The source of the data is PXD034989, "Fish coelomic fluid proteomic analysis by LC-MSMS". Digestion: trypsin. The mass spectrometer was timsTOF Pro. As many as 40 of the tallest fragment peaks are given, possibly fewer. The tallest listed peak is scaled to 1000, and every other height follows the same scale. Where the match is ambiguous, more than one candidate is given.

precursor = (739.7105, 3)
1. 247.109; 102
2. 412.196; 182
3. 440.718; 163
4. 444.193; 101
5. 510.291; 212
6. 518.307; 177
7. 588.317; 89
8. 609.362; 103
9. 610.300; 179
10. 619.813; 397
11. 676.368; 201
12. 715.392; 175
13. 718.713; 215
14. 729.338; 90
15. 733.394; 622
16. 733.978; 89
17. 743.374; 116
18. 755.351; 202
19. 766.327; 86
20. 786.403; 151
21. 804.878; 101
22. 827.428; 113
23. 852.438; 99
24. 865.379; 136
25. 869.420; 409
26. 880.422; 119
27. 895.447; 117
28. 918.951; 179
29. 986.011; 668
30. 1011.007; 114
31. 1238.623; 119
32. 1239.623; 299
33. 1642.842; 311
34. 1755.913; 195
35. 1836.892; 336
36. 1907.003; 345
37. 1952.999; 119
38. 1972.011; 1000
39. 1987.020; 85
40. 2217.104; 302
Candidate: M[+15.9949]VGGTLAPHVPWQAM[+15.9949]VYLSK (almost certain, 99%)
Modified residues: oxidation on M1 and oxidation on M15
Elemental formula: C101H157N25O27S2
Theoretical neutral mass: 2216.1122 Da
Precursor mass error: -1.1 ppm
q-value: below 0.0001
Order not fixed by the main ion series: M1-V2, G3-T5, P11-Q13, A14-M15, Y17-K20
Fragment annotation:
986.01 → y18++
619.81 → y10++
1907.00 → y18-CH4SO
1642.84 → y14
2217.10 → precursor
510.29 → y4
1755.91 → y15
412.20 → internal-PWQ
440.72 → b9++
786.40 → y13++
880.42 → b9
1238.62 → y10
1953.00 → y18-H2O
743.37 → b8
827.43 → y7
609.36 → y5
247.11 → b2
804.88 → b15++
444.19 → b5-H2O
852.44 → a9
729.34 → internal-PWQAM[+15.9949]V